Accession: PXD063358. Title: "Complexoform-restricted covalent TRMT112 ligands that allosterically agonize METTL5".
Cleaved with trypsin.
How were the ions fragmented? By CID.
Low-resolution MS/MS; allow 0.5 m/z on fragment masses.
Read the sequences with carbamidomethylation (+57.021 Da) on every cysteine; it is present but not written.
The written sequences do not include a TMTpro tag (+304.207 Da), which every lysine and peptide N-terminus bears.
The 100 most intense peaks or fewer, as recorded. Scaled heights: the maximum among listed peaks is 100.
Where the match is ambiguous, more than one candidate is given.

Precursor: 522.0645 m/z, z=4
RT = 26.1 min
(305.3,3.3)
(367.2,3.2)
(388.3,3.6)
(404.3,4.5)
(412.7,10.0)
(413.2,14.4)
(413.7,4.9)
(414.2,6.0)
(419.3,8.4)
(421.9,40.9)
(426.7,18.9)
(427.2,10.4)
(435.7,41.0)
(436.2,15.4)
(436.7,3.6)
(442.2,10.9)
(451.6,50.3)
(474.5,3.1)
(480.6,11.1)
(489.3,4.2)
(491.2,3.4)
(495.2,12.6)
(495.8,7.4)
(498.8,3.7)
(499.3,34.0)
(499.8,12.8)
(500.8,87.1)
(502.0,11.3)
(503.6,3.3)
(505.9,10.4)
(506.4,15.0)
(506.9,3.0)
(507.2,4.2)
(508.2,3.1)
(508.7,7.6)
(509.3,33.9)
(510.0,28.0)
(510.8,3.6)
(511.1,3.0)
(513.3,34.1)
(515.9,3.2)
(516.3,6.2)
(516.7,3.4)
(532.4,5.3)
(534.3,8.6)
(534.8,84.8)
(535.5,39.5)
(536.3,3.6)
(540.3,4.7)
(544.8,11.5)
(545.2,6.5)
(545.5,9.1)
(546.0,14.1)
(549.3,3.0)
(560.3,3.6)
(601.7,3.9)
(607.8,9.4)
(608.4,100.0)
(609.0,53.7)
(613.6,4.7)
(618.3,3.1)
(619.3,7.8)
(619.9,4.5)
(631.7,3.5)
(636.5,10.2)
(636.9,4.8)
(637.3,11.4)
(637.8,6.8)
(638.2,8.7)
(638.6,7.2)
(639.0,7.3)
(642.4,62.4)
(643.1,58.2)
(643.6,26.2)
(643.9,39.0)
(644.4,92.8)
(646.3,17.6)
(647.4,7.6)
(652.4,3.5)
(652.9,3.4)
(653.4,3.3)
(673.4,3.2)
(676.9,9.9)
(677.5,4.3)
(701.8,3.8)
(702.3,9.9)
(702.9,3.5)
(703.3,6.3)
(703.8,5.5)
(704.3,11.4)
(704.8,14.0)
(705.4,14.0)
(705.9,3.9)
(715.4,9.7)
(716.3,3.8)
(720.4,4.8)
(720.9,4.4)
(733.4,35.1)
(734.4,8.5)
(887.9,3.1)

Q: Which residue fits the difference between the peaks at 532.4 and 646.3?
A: The residue mass of asparagine (N) is 114.0, which matches the gap of 113.9.

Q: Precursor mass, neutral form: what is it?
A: 2084.229 Da, the result of (m/z minus 1.00728) times 4.

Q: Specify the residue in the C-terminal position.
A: The residue is lysine (K).

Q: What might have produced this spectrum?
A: NINSHFANKK
Reliability: 99%

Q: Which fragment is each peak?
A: 608.4 y5++, 534.8 y4++, 451.6 y1 or y6+++, 435.7 b5++, 733.4 b4, 499.3 y3++, 509.3 b6++, 646.3 b3, 544.8 b7++, 676.9 y6++, 715.4 b4-H2O, 734.4 b4 isotope, 419.3 b1, 647.4 b3 isotope, 532.4 b2, 716.3 b4-H2O isotope

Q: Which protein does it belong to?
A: Centromere/kinetochore protein zw10 homolog (ZW10, O43264), residues 394 to 403.

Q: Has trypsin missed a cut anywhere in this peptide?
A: The count is 1, after K9.